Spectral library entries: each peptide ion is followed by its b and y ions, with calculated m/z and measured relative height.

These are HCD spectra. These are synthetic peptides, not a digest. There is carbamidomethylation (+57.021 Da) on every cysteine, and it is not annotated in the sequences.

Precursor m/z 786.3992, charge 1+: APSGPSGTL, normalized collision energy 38
132.102 60 y1
169.097 509 b2
233.150 170 y2
256.129 170 b3
290.171 90 y3
313.151 509 b4
377.203 60 y4
410.203 70 b5
474.256 999 y5
497.235 90 b6
531.277 539 y6
554.257 110 b7
618.309 100 y7
655.305 90 b8
715.362 519 y8

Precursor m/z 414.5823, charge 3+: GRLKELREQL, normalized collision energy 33
132.102 348 y1
214.130 739 b2
228.158 43 b4 2+
292.679 391 b5 2+
327.214 445 b3
349.221 54 b6 2+
427.272 358 b7 2+
455.309 608 b4
491.793 815 b8 2+
545.304 391 y4
555.823 999 b9 2+
584.352 271 b5
658.388 326 y5
697.436 43 b6
787.431 163 y6

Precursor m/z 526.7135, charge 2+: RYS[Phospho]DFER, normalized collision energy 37
175.119 999 y1
304.162 70 y2
320.172 150 b2
451.230 739 y3
566.257 140 y4
602.197 50 b4

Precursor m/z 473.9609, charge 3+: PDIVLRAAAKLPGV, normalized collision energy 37
118.086 10 y1
175.108 50 y2
213.087 340 b2
272.160 999 y3
326.171 80 b3
347.716 10 b6 2+
385.245 50 y4
425.239 20 b4
498.322 30 y10 2+
518.319 50 b10 2+
547.856 20 y11 2+
574.861 40 b11 2+
604.398 10 y12 2+
661.911 20 y13 2+
836.499 10 b8
907.536 30 b9
1035.631 40 b10

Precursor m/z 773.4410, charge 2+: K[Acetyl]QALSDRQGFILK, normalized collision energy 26
147.113 539 y1
260.197 799 y2
299.171 350 b2
370.208 300 b3
373.281 140 y3
483.293 80 b4
587.304 999 b10 2+
643.846 789 b11 2+
688.388 130 y12 2+
700.388 270 b12 2+
861.531 450 y7
1063.589 390 y9
1173.601 360 b10
1176.674 140 y10
1247.711 649 y11
1286.685 789 b11
1399.769 559 b12

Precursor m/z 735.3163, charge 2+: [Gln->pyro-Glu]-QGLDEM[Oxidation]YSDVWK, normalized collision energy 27
147.113 490 y1
282.145 230 b3
333.192 889 y2
397.172 599 b4
432.261 210 y3
526.214 480 b5
537.234 60 y8 2+
547.287 290 y4
594.747 100 y9 2+
634.320 739 y5
651.290 90 y10 2+
673.250 599 b6
797.383 999 y6
836.313 160 b7
923.345 70 b8
944.418 599 y7
1038.372 40 b9
1073.461 220 y8
1188.488 120 y9

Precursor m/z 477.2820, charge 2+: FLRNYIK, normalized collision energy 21
147.113 569 y1
260.197 90 y2
261.160 20 b2
347.687 120 b5 2+
403.748 30 y6 2+
404.229 50 b6 2+
417.261 20 b3
423.260 20 y3
531.304 20 b4
537.303 20 y4
693.404 60 y5
694.367 370 b5
807.451 999 b6

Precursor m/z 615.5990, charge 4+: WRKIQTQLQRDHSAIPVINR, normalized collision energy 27
175.119 20 y1
299.687 480 y5 2+
356.229 30 y6 2+
402.246 90 y3
471.269 20 b7 2+
485.272 30 b11 3+
501.314 70 y4
530.959 80 b12 3+
559.969 300 b13 3+
583.324 20 y15 3+
583.648 649 b14 3+
598.367 999 y5
621.343 320 b15 3+
653.694 10 b16 3+
703.387 20 y12 2+
706.403 20 y18 3+
711.451 40 y6
727.405 60 b11 2+
759.929 30 y13 2+
782.488 30 y7
795.934 40 b12 2+
823.958 20 y14 2+
839.450 20 b13 2+
874.482 20 y15 2+
874.969 170 b14 2+
931.511 190 b15 2+